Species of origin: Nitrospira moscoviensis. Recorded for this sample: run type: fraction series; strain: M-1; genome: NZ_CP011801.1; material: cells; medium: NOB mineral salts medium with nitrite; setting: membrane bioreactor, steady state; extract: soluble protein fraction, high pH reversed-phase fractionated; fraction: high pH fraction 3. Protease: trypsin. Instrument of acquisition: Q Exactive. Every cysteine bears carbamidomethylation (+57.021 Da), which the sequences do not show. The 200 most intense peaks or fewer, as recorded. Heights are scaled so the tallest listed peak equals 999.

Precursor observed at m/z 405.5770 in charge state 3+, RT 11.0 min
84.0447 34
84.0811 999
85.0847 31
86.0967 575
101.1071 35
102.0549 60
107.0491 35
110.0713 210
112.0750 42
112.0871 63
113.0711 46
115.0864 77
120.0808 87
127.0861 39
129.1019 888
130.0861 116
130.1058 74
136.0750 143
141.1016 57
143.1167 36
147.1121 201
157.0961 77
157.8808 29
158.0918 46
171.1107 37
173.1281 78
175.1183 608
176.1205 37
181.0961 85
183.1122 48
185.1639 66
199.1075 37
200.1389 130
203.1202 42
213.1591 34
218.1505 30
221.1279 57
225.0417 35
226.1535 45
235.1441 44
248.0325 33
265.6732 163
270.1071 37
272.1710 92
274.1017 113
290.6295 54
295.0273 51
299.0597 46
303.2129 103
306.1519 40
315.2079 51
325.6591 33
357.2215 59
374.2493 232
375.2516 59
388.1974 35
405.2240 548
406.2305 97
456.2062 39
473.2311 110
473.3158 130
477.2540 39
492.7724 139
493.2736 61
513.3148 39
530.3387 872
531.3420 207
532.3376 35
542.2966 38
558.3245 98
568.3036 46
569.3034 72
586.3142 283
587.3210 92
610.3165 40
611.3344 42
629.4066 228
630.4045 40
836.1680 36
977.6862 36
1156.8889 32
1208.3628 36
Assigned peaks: [(175.1183, "y1"), (303.2129, "y2"), (374.2493, "y3"), (473.3158, "y4"), (530.3387, "y5"), (265.6732, "y5^2"), (629.4066, "y6"), (315.2079, "y6^2"), (200.1389, "b2"), (473.2311, "b5"), (586.3142, "b6"), (158.0918, "y1-NH3"), (357.2215, "y3-NH3"), (513.3148, "y5-NH3"), (183.1122, "b2-NH3"), (456.2062, "b5-NH3"), (568.3036, "b6-H2O"), (101.1071, "a1"), (558.3245, "a6"), (129.1019, "int. VG-CO"), (143.1167, "int. GL-CO"), (157.0961, "int. VG"), (171.1107, "int. GL"), (185.1639, "int. LV-CO"), (213.1591, "int. LV"), (274.1017, "int. SEG"), (84.0447, "immonium E-H2O"), (84.0811, "immonium K-NH3"), (86.0967, "immonium L/I"), (102.0549, "immonium E"), (112.0871, "immonium R-NH3"), (85.0847, "immonium K-NH3+i"), (130.1058, "int. VG-CO+i"), (176.1205, "y1+i"), (375.2516, "y3+i"), (531.3420, "y5+i"), (587.3210, "b6+i"), (630.4045, "y6+i")]
Match: KASEGLVGVAKR - 0.99
Chemical formula: C52H95N17O16
Theoretical neutral mass: 1213.7143 Da
From protein: Putative Ferredoxin-NADP(+) reductase (NITMOv2_2087, A0A0K2GCC5)
Residues: 356-367
Protein's organism: Nitrospira moscoviensis
Order not shown by the fragments: K1-A2, S3-G5